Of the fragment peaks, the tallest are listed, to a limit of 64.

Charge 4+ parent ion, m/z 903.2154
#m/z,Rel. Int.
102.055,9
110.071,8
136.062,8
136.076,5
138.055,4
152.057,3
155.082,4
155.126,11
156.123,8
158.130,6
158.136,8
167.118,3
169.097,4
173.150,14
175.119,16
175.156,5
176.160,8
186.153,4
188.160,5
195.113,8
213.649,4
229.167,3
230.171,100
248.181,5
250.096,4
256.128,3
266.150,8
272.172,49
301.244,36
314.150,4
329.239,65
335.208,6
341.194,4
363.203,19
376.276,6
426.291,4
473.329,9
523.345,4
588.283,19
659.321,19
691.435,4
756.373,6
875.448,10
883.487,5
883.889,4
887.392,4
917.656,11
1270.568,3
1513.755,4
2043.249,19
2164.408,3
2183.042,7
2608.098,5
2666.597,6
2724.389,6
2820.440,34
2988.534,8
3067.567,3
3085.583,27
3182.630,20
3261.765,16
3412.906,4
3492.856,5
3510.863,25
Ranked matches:
1) [+229.1629]-VPPPAPPSK[+229.1629]PK[+229.1629]EAEEGPTGASESQDS[+79.9663]PR (prob. 85%)
PTMs: a TMT 6/10/11-plex tag on the N-terminus, a TMT 6/10/11-plex tag on K9, a TMT 6/10/11-plex tag on K11 and phosphorylation on S26 | Molecular formula: C145[13C]12H253N37[15N]3O54P | Precursor mass error: -0.2 ppm | Explained intensity: 45% | Bond coverage: 6 of 27 | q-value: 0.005 | Measured neutral mass: 3608.832 Da | Order taken from the database: P4-A5, P6-S26
Peak assignments: 102.055 -> immonium E, 175.119 -> y1+, 230.171 -> whole tag, 256.128 -> internal GPT, 266.150 -> internal PPA, 272.172 -> y2+, 301.244 -> a1+, 329.239 -> b1+, 341.194 -> y3-H3PO4+, 363.203 -> internal PPPA, 426.291 -> b2+, 523.345 -> b3+, 691.435 -> b5+, 887.392 -> y8-H3PO4+, 1270.568 -> y13-H3PO4+, 2183.042 -> y19-H3PO4+, 2724.389 -> y22-H3PO4+

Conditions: Material from Homo sapiens was analysed. Sample details: strain: iPSC line with NKX2-1 GFP and SFTPC tdTomato reporters; material: iPSC-derived alveolar epithelial type 2 cells; genotype: doxycycline-inducible KRAS G12D in AAVS1; extract: phosphopeptide enrichment; tmt mix: doxycycline vs vehicle. The protein sample was treated with trypsin for digestion. Instrument used: Q Exactive HF-X. Fragment peaks have been charge-reduced to 1+ wherever their charge could be determined.